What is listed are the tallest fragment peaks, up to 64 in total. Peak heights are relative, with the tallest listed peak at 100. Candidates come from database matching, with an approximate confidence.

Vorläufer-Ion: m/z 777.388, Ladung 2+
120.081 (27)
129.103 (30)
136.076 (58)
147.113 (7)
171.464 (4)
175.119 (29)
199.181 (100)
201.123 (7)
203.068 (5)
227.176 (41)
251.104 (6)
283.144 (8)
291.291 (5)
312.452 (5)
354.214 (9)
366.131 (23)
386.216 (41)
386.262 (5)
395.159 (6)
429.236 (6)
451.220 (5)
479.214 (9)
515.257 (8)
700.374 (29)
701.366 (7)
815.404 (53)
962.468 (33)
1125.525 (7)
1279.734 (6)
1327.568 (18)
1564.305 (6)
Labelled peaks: 175.119 y1; 386.216 y3; 515.257 y4; 700.374 y6; 815.404 y7; 962.468 y8; 1125.525 y9; 227.176 b2; 429.236 b4; 199.181 a2; 201.123 internal IS; 203.068 internal SD; 366.131 internal SDY; 479.214 internal ISDY; 120.081 Imm-F; 136.076 Imm-Y
Hits:
1. LISDYFN(+0.98)GKEPNR 90%
Modifications: deamidation on N7
Elemental formula: C69H104N18O23
Calculated mass: 1552.7522 Da
Bond coverage: 8 of 12
Source protein: Heat shock protein 70 (SMACR_08900, A0A8S8ZGZ7)
Taxon: Sordaria macrospora
Observed mass: 1552.761 Da
Order not shown by the fragments: S3-D4, G8-K9, P11-N12

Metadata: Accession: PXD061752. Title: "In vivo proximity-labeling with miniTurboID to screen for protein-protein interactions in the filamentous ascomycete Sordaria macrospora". This one is from Sordaria macrospora. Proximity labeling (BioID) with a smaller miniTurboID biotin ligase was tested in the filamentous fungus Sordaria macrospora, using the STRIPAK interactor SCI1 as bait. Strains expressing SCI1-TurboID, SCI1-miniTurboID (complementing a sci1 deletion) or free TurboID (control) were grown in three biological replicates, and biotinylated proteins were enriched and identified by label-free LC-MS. Digestion: trypsin. The spectra were recorded on Q Exactive HF. Peaks come from MaxQuant's processed lists, in which most multiply charged fragments are given as 1+.